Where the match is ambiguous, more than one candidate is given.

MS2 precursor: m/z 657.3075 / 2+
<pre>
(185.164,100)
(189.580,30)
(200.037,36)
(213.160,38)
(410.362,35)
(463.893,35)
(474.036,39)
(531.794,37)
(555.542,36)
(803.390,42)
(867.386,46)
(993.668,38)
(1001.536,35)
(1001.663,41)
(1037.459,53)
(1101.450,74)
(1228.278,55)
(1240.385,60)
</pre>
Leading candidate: VLSM(+15.99)QESQTM(+15.99)K
Estimated confidence: about even, 60%
Annotation:
a2	185.164
b2	213.160
y7-CH4SO	803.390
y7	867.386
y9-CH4SO	1037.459
y9	1101.450

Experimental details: Derived from Chlorobaculum tepidum TLS. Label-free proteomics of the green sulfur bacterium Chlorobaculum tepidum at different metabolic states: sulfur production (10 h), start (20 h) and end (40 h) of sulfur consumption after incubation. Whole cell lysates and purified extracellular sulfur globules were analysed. Conditions of this sample: material: whole cell lysate; time: 40 hours post incubation. The protein sample was treated with trypsin for digestion. Peptides were fragmented with HCD.